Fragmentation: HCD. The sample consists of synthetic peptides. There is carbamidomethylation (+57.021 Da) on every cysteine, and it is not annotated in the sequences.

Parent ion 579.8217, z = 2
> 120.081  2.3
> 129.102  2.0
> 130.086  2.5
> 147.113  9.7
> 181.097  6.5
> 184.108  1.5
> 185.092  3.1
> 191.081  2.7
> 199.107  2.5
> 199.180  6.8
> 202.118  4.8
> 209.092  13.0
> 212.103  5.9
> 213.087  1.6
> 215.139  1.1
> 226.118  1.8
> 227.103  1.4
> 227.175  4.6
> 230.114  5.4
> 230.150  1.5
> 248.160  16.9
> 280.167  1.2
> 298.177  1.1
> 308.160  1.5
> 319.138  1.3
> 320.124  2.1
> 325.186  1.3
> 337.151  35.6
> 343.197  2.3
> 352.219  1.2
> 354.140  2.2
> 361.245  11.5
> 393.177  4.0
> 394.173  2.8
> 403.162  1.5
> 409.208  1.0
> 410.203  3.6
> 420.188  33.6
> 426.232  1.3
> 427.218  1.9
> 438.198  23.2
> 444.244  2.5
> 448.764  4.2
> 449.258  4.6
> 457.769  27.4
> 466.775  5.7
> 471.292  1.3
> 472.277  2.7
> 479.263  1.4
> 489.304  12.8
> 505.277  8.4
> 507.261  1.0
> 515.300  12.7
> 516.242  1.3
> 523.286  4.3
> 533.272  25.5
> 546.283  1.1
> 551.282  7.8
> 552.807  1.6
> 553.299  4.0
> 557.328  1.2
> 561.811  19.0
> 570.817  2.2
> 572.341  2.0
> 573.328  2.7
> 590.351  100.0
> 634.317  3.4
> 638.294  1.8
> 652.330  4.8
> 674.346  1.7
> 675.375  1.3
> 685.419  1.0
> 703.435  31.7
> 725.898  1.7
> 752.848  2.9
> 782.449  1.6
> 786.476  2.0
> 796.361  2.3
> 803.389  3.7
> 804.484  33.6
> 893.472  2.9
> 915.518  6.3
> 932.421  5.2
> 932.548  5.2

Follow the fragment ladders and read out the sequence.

Neutral precursor mass: 1157.629 Da, from m/z 579.8217 at charge 2+.

Reading the y ions from the C-terminus, with water plus a proton (19.018) as the start:
y1 147.113: +128.095 = K
y2 248.160: +101.047 = T
y3 361.245: +113.085 = L/I
y4 489.304: +128.059 = Q
y5 590.351: +101.047 = T
y6 703.435: +113.084 = L/I
y7 804.484: +101.049 = T
y8 932.548: +128.064 = Q
From the final y ion to the full peptide (MH+): 226.09 = a gap that could be E + P

Together the steps give (226.09 Da)QTLTQLTK, with each open stretch written as its mass. Read L as L or I.

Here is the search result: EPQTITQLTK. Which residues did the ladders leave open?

The gap of 226.09 is EP, calculated 226.095.
Whole peptide: calculated 1157.629 Da, measured 1157.629.

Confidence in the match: near certain, 99%
Assignments: {"147.113": "y1", "248.160": "y2", "361.245": "y3", "489.304": "y4", "590.351": "y5", "703.435": "y6", "352.219": "y6 2+", "804.484": "y7", "932.548": "y8", "466.775": "y8 2+", "515.300": "y9 2+", "227.103": "b2", "129.102": "y1-H2O", "130.086": "y1-NH3", "230.150": "y2-H2O", "471.292": "y4-H2O", "472.277": "y4-NH3", "572.341": "y5-H2O", "573.328": "y5-NH3", "685.419": "y6-H2O", "786.476": "y7-H2O", "915.518": "y8-NH3", "457.769": "y8-H2O 2+", "209.092": "b2-H2O", "337.151": "b3-H2O", "438.198": "b4-H2O", "551.282": "b5-H2O", "652.330": "b6-H2O", "893.472": "b8-H2O", "199.107": "a2", "570.817": "precursor-H2O 2+", "202.118": "internal QT-CO", "212.103": "internal QT-H2O", "215.139": "internal TI", "226.118": "internal PQ", "230.114": "internal QT", "325.186": "internal QTI-H2O", "343.197": "internal QTI", "444.244": "internal QTIT"}